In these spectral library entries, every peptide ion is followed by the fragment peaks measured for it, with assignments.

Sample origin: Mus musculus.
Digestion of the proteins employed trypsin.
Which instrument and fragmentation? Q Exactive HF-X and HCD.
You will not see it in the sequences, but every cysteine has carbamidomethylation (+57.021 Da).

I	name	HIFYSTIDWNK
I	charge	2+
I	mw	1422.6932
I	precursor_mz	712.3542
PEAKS
101.071 | 7%
102.056 | 8%
104.053 | 5%
110.072 | 61% imm. H
120.081 | 11% imm. F
129.103 | 50% y1-H2O
130.087 | 13% y1-NH3
133.043 | 6%
136.076 | 19% imm. Y
138.067 | 6%
147.113 | 25% y1
159.092 | 16% imm. W
173.129 | 5%
175.120 | 10%
178.134 | 6%
185.093 | 5%
199.181 | 8%
201.124 | 6%
215.832 | 9%
223.156 | 100% a2
227.176 | 5%
230.114 | 5%
240.135 | 6%
246.182 | 7%
251.150 | 67% b2
258.091 | 6%
261.157 | 15% y2
303.939 | 8%
315.166 | 8%
380.208 | 17% b3-H2O
398.221 | 6% b3
409.245 | 7%
447.235 | 17% y3
461.250 | 5%
484.186 | 7%
560.311 | 5%
562.260 | 12% y4
610.277 | 9%
637.339 | 20%
692.320 | 6%
694.370 | 5%
709.349 | 19%
749.364 | 5% b6
766.380 | 6%
822.430 | 10%
863.432 | 12% y7
880.440 | 5%
881.410 | 15%
885.402 | 5%
893.472 | 7%
896.437 | 5%
916.472 | 6%
954.467 | 12%
977.475 | 10% b8
980.460 | 6%
997.476 | 12%
1026.483 | 10% y8
1041.436 | 5%
1068.532 | 5%
1156.481 | 8%
1173.559 | 46% y9
1197.574 | 5%
1243.509 | 7%
1286.643 | 8% y10
Match confidence: confident, 99%

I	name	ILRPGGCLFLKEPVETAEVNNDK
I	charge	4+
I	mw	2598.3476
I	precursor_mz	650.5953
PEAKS
102.056 | 10% imm. E
120.081 | 9% imm. F
129.102 | 28% y1-H2O
130.066 | 8%
143.118 | 15%
147.113 | 7% y1
159.092 | 14%
169.134 | 10%
171.113 | 18%
173.093 | 5%
175.120 | 7%
191.085 | 15%
197.129 | 10%
215.140 | 11%
219.080 | 20%
243.134 | 10%
256.129 | 6%
309.157 | 6%
326.172 | 8%
327.167 | 18%
332.164 | 11%
345.179 | 6%
416.252 | 6%
426.236 | 11%
444.244 | 6%
476.253 | 11%
477.243 | 6%
489.279 | 10%
490.222 | 10% y4
510.271 | 7%
589.294 | 14% y5
615.815 | 8%
618.332 | 10%
623.350 | 7%
626.337 | 10%
692.892 | 11% b12^2
705.366 | 9%
713.876 | 100%
718.335 | 16% y6
720.328 | 9%
739.423 | 5%
741.421 | 6% b13^2
752.394 | 10%
753.398 | 14%
756.426 | 6%
763.409 | 6%
789.376 | 10% y7
790.391 | 6%
790.948 | 6% b14^2
791.466 | 7%
821.375 | 6%
840.475 | 8%
850.443 | 8%
851.455 | 12%
867.483 | 6% b8
890.422 | 6% y8
940.553 | 6%
941.549 | 7%
966.490 | 11%
967.493 | 24%
1058.577 | 11%
1079.572 | 5%
1080.579 | 14%
1127.645 | 8% b10
Match confidence: confident, 99%